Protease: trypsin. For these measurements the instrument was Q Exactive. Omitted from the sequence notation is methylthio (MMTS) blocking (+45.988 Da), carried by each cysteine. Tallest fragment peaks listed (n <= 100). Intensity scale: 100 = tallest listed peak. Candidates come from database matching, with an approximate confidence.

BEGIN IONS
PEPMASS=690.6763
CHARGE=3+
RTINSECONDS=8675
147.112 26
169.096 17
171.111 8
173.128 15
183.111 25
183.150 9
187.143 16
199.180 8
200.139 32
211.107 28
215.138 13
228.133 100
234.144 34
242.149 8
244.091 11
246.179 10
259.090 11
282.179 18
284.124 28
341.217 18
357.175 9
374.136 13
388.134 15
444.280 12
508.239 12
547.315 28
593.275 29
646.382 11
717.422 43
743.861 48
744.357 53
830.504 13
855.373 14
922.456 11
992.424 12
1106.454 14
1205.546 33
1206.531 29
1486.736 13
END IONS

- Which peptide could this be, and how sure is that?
  INLQDPAIVNHFDCPLSK (firm, 99%)

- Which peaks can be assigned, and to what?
  228.133	b2
744.357	y13^2+i
743.861	y13^2
234.144	y2
1205.546	y10
200.139	a2
593.275	y5
211.107	b2-17
284.124	internal DPA
147.112	y1
282.179	internal PAI
341.217	b3
169.096	internal PA
855.373	y7
992.424	y8
444.280	y4
244.091	internal QD
357.175	internal LQD
242.149	internal LQ

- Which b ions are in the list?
  b2 and b3.

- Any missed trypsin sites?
  Zero.

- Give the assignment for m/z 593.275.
  You are looking at y5 at m/z 593.275, which corresponds to the last 5 residues (CPLSK), charge 1+.